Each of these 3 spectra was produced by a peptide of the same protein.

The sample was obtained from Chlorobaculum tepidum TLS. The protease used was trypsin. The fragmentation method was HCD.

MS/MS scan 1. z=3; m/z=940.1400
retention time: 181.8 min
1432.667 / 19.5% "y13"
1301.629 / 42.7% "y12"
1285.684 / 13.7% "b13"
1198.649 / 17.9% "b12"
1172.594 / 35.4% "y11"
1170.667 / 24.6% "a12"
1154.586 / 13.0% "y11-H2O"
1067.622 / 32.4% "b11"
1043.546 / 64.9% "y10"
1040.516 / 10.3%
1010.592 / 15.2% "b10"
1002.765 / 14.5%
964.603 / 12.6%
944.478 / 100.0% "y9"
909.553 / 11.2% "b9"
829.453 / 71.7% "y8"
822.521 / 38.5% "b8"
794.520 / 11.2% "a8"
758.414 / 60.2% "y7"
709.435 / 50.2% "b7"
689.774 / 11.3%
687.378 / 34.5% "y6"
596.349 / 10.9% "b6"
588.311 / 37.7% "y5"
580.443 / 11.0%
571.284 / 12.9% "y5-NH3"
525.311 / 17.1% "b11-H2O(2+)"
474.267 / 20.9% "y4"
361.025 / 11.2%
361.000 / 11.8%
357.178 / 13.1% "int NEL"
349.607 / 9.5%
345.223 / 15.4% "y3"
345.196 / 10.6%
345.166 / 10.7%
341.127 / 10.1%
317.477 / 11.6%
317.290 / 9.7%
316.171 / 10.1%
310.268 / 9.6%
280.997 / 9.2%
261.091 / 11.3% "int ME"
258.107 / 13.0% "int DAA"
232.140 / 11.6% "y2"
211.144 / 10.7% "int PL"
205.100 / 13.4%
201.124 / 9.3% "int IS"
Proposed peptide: ATGRPLIISTGMSTMEEVDAAVNELGR - 99%

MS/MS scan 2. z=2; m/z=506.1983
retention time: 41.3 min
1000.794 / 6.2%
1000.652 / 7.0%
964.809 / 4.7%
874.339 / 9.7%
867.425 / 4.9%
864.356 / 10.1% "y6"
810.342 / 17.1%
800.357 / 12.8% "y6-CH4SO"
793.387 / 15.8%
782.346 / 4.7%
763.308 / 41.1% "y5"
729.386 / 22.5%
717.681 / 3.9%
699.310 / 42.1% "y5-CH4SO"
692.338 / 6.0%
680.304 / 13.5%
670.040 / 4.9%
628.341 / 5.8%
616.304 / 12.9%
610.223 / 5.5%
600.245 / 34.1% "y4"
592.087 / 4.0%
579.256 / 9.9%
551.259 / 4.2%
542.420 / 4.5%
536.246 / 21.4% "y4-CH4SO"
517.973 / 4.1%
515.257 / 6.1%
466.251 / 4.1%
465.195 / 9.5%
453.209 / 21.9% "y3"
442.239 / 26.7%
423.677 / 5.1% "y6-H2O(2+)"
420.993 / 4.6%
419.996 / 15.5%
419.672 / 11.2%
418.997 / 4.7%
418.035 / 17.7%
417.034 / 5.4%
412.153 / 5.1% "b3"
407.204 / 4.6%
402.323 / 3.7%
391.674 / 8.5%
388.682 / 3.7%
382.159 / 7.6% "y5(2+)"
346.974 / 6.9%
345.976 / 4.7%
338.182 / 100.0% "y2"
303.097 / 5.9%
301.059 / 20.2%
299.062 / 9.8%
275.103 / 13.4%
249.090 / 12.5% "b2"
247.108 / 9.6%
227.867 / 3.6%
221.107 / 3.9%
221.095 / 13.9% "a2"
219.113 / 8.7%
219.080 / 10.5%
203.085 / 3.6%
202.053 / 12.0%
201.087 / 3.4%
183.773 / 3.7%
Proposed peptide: M(ox)TYM(ox)DYR - 99%

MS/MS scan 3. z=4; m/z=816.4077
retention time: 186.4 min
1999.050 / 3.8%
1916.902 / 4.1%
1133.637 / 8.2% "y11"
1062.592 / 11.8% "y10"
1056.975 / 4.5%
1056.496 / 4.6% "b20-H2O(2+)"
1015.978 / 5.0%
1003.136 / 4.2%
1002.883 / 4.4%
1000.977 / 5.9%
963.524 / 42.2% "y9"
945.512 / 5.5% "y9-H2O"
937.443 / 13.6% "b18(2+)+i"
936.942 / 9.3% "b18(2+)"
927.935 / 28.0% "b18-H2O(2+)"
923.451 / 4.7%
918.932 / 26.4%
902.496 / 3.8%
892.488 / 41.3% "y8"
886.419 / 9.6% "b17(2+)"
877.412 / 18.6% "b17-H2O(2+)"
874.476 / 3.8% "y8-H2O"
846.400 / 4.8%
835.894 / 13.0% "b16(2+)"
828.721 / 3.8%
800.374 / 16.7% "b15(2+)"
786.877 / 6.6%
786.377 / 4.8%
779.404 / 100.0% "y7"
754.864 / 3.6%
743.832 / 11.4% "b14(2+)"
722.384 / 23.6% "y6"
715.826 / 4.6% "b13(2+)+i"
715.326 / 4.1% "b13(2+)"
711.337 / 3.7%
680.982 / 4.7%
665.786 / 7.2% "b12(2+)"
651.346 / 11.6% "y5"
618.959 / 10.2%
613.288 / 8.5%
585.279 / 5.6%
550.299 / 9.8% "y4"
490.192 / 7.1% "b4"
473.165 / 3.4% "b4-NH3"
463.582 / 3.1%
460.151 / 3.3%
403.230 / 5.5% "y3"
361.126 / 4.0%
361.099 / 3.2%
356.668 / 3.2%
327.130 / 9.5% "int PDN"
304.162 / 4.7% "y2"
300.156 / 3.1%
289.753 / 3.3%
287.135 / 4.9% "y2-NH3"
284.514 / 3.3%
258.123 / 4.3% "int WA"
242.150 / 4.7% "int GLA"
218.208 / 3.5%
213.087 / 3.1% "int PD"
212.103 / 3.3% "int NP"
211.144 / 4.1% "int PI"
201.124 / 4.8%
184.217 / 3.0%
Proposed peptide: YPDNPIGYSGHEVGLATTWAAVALGATFVER - 99%

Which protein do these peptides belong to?
Sialic acid synthase (CT0825, Q8KE65).

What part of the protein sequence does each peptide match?
MTYMDYR (67-73), ATGRPLIISTGMSTMEEVDAAVNELGR (136-162), YPDNPIGYSGHEVGLATTWAAVALGATFVER (193-223).

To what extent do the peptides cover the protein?
Covered residues: 65/280 (23%).